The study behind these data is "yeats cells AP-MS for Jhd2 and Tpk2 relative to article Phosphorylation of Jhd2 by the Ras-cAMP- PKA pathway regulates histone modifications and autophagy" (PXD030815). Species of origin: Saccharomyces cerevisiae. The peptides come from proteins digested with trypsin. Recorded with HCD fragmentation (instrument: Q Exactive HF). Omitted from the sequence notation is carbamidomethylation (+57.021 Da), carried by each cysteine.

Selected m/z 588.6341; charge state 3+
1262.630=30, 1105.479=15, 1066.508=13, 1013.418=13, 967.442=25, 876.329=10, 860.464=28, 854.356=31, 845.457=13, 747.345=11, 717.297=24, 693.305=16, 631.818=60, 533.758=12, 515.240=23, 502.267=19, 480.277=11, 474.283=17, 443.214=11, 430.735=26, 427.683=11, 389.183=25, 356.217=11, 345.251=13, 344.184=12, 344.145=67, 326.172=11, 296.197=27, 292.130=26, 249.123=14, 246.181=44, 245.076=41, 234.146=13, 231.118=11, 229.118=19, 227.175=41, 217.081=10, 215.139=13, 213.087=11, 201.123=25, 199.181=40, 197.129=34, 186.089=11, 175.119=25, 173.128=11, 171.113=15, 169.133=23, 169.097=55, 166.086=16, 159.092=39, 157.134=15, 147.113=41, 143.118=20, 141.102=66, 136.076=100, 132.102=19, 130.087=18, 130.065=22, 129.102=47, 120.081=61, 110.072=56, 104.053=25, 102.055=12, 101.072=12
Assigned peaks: y1 (147.11), y4 (515.24), y6 (717.30), y7 (854.36), y7++ (427.68), y8 (967.44), y9 (1066.51), y9++ (533.76), y11 (1262.63), y11++ (631.82), b2 (169.10), b4 (389.18), b5 (502.27), y1-H2O (129.10), y1-NH3 (130.09), y2-NH3 (201.12), a2 (141.10), internal-AYG (292.13), internal-PVV (296.20), H immonium (110.07), Y immonium (136.08)
Candidates, best first:
- PAYGIPVVLHSDHCAK (0.99)
Mods: only the fixed ones
Theoretical neutral mass: 1762.8825 Da
Precursor mass error: -1.1 ppm
Share of listed intensity explained: 45%
Bond coverage: 9 of 15
Species: Saccharomyces cerevisiae
Residues the ladder does not order: P1-A2, Y3-G4, P6-V7, S11-D12, H13-A15